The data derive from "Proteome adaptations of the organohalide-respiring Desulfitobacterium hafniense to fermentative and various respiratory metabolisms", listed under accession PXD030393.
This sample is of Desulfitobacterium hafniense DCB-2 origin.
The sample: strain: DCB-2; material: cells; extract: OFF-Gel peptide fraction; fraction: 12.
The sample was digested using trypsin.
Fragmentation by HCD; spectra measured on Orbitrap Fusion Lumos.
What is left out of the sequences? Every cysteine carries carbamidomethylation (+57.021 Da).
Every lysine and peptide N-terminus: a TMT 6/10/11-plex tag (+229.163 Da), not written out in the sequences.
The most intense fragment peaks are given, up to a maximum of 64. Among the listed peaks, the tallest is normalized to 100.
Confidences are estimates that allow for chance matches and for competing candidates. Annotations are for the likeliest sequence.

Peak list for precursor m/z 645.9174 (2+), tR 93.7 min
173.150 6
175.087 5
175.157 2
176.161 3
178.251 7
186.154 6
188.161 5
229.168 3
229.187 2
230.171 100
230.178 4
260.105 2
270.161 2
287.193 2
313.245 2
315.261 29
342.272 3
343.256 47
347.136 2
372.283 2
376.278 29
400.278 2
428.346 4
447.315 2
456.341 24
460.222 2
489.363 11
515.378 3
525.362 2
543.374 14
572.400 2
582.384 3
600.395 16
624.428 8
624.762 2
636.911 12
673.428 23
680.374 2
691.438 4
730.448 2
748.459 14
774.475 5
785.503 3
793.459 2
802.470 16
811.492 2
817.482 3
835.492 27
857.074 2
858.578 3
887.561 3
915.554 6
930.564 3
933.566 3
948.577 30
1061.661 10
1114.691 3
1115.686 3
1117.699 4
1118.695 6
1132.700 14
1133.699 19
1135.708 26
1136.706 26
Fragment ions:
376.278 y1
489.363 y2
691.438 y3
748.459 y4
835.492 y5
948.577 y6
343.256 b1
456.341 b2
543.374 b3
600.395 b4
802.470 b5
915.554 b6
673.428 y3-18
730.448 y4-18
817.482 y5-18
930.564 y6-18
525.362 b3-18
582.384 b4-18
315.261 a1
428.346 a2
515.378 a3
572.400 a4
774.475 a5
887.561 a6
636.911 precursor-18^2
260.105 internal GW[Oxidation]
347.136 internal SGW[Oxidation]
460.222 internal ISGW[Oxidation]
230.171 cleaved tag
Top candidate: IISGW[Oxidation]LK
Reliability: 90%
Molecular formula: C56[13C]8H105N11[15N]2O14
Calculated mass: 1289.8113 Da
Error: +6.9 ppm
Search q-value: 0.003
Precursor neutral mass: 1289.820 Da